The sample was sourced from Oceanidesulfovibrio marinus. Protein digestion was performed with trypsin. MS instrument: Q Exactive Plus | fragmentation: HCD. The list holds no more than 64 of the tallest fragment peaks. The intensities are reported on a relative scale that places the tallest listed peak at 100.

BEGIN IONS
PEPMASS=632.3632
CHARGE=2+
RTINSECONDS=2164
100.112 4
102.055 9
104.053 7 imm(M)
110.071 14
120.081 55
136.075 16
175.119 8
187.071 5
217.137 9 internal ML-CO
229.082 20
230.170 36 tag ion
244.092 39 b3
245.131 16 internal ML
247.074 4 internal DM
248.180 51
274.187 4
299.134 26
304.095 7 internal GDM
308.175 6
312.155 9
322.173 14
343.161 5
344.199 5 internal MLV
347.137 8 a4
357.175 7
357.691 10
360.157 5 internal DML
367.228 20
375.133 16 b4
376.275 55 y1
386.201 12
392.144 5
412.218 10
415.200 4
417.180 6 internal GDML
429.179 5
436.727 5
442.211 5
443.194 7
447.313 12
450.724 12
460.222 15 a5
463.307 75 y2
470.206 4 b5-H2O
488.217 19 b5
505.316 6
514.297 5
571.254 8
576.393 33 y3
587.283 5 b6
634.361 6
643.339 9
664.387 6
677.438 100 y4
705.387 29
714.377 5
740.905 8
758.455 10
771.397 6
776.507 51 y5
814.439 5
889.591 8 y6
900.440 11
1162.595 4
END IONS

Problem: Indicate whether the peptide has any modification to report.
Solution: Yes. Modification entry: a TMT 6/10/11-plex tag on K10.

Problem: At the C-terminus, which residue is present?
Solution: K, lysine.

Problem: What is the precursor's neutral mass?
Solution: In daltons, 1262.712, from (m/z − 1.00728) × 2.

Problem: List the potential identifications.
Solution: AGDMLVTLSK[+229.1629]
Probability: 99%

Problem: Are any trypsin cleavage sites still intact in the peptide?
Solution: Missed cleavages: none.

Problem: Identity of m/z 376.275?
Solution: That's y1 at m/z 376.275, in other words the last residue (K), charge 1+.